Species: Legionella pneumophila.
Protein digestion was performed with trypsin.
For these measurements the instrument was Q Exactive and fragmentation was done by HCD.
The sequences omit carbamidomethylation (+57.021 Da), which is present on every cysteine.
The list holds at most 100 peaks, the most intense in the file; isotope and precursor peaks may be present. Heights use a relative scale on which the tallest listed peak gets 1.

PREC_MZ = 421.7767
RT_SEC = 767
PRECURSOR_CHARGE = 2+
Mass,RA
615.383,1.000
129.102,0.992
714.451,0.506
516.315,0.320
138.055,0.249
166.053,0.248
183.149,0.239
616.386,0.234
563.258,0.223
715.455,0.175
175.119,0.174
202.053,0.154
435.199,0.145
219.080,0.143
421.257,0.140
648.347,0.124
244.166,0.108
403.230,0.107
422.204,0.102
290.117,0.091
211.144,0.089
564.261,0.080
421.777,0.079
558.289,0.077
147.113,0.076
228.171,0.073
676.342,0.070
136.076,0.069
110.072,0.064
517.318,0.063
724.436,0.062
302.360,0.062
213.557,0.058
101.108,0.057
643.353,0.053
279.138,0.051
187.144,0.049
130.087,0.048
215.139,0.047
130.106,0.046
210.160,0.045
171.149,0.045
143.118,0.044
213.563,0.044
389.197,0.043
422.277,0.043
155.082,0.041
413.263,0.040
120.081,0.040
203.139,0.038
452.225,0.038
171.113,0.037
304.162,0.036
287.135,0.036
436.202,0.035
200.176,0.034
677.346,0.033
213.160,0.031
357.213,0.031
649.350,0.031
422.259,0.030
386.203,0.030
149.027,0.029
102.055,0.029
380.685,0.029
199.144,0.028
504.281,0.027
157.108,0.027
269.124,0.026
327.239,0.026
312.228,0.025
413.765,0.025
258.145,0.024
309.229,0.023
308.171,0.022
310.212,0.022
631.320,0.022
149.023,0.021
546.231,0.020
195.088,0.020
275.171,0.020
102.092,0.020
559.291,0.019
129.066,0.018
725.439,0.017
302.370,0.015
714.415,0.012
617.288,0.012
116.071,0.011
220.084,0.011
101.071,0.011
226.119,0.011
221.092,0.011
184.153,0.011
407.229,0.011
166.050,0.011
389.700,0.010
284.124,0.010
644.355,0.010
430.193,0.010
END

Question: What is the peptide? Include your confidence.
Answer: {"KVVLVER": "near certain"}

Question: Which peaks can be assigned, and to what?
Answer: 175.119 = y(1) | 304.162 = y(2) | 403.230 = y(3) | 516.315 = y(4) | 615.383 = y(5) | 714.451 = y(6) | 228.171 = b(2) | 327.239 = b(3) | 157.108 = y(1)-H2O | 287.135 = y(2)-NH3 | 386.203 = y(3)-NH3 | 210.160 = b(2)-H2O | 211.144 = b(2)-NH3 | 309.229 = b(3)-H2O | 310.212 = b(3)-NH3 | 101.108 = a(1) | 200.176 = a(2) | 413.263 = precursor-NH3 2+ | 421.777 = precursor 2+ | 312.228 = VVL internal | 102.055 = immonium E | 413.765 = precursor-NH3 2+ M+1 | 422.277 = precursor 2+ M+1 | 517.318 = y(4) M+1 | 616.386 = y(5) M+1 | 715.455 = y(6) M+1

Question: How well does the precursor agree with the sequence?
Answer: The m/z calculates to 421.7765, so the error is +0.4 ppm.